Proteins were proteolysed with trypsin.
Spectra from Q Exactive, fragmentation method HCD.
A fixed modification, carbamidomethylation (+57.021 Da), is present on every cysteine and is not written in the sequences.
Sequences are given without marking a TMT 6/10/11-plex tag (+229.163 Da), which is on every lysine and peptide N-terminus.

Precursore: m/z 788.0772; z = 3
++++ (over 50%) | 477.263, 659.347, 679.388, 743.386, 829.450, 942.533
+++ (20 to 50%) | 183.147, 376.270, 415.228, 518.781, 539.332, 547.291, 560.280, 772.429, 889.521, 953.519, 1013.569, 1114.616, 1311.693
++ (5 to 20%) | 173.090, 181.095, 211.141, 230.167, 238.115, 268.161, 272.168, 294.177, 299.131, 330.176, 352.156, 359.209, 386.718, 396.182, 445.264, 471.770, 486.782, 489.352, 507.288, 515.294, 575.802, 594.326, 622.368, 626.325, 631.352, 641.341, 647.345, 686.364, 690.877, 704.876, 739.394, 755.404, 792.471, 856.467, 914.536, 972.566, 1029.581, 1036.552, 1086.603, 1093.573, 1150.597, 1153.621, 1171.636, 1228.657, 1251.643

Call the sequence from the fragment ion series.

Precursor at m/z 788.0772 and 3+, hence neutral mass 2361.210 Da.

Reading the y ions from the C-terminus, with water plus a proton (19.018) as the start:
y1 376.270: +357.252 = K(+229.16)
y2 539.332: +163.062 = Y
y3 686.364: +147.032 = M(+15.99)
y4 743.386: +57.022 = G
y5 856.467: +113.081 = L/I
y6 953.519: +97.052 = P
From the final y ion to the whole peptide (MH+): 1408.70 = unidentified residues

The b ladder begins at 1.007 (a proton) and is read from the N-terminus:
b1 359.209: +358.202 = E with the terminal +229.16
b3 560.280: +201.071 = a mass that would fit N + S
b4 659.347: +99.067 = V
b5 772.429: +113.082 = L/I
b6 829.450: +57.021 = G
b7 942.533: +113.083 = L/I
b8 1013.569: +71.036 = A
b9 1114.616: +101.047 = T
b10 1171.636: +57.020 = G
b11 1228.657: +57.021 = G

Across the two ladders, b 1228.657 to the complement of y 953.519: 181.05 = T(+79.97)

What the steps support is E<gap 201.071>VLGLATGGT[Phospho]PLGM[Oxidation]YK; they leave the rest open. Read L as L or I.

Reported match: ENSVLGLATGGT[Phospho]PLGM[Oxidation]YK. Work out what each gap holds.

NS accounts for the 201.071 gap (calc. 201.075).
The peptide's calculated mass is 2361.206 Da.

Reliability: very high
Peak identities:
ion	m/z
y1	376.27
y2	539.33
y3	686.36
y4	743.39
y5	856.47
y6	953.52
y6 2+	477.26
b1	359.21
b3	560.28
b4	659.35
b5	772.43
b6	829.45
b7	942.53
b8	1013.57
b9	1114.62
b10	1171.64
b11	1228.66
y3-CH4SO	622.37
y4-CH4SO	679.39
y5-CH4SO	792.47
y6-CH4SO	889.52
y6-CH4SO 2+	445.26
y7-H3PO4	1036.55
y7-H3PO4 2+	518.78
y8-H3PO4	1093.57
y8-H3PO4 2+	547.29
y9-H3PO4	1150.60
y9-H3PO4 2+	575.80
y10-H3PO4	1251.64
y10-H3PO4 2+	626.33
b4-H2O	641.34
b10-H2O	1153.62
b12-H3PO4	1311.69
a4	631.35
a7	914.54
parent-H3PO4 3+	755.40
internal AT	173.09
internal PL-CO	183.15
internal PL	211.14
internal PLG	268.16
whole tag	230.17